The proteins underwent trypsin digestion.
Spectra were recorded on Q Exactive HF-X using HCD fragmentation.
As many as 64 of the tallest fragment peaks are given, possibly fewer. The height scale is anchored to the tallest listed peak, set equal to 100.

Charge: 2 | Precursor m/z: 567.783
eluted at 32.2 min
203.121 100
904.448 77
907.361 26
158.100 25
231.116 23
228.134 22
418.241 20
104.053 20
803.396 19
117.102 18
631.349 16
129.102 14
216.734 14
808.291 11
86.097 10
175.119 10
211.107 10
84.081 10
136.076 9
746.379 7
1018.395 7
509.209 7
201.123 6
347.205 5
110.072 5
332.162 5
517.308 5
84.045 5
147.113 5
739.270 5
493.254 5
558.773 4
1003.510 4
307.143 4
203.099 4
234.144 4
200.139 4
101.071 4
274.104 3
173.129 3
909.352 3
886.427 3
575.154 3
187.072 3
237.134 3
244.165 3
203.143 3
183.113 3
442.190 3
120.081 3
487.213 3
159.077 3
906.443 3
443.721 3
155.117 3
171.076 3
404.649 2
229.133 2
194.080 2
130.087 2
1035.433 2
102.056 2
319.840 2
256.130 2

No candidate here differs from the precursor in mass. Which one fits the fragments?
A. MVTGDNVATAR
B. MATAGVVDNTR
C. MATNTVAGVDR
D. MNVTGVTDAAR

The answer is A. The b and y ion matches total 11 for A, 2 for B, 2 for C and 2 for D.

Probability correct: 99%
What each peak is:
203.121 → a2
904.448 → y9
231.116 → b2
418.241 → y4
104.053 → immonium M
803.396 → y8
631.349 → y6
175.119 → y1
746.379 → y7
201.123 → int(VT)
347.205 → y3
332.162 → b3
517.308 → y5
493.254 → y10-H2O^2
558.773 → prec-H2O^2
1003.510 → y10
274.104 → int(TGD)
173.129 → int(VT-CO)
886.427 → y9-H2O
183.113 → int(VT-H2O)
159.077 → int(TG)
443.721 → y9-H2O^2
229.133 → y2-NH3